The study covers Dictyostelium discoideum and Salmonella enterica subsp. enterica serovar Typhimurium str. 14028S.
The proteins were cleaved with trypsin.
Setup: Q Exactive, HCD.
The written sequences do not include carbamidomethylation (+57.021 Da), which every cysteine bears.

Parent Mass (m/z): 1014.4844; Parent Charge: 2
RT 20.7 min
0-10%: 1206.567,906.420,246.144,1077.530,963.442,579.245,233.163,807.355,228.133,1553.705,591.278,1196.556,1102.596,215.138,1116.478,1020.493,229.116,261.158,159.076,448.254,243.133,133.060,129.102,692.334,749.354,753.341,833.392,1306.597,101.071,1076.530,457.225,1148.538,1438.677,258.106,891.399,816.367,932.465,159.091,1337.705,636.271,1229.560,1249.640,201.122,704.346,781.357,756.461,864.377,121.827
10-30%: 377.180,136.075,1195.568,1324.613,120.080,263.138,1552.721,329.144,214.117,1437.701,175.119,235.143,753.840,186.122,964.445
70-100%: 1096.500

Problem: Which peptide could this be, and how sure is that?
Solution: YVNVDIEVPAFNFETDR (0.99)

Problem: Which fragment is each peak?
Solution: 120.080 imm(F); 136.075 imm(Y); 175.119 y1; 186.122 int VN-CO; 201.122 int DI-CO; 214.117 int VN; 215.138 int IE-CO; 229.116 int DI; 235.143 a2; 243.133 int IE; 263.138 b2; 329.144 int NVD; 377.180 b3; 457.225 int VDIE; 591.278 b5; 781.357 y6; 816.367 b7-NH3; 833.392 b7; 932.465 b8; 1096.500 y9; 1195.568 y10; 1306.597 y11-H2O; 1324.613 y11; 1437.701 y12; 1552.721 y13

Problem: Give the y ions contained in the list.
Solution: y1, y6, y9, y10, y11, y12 and y13.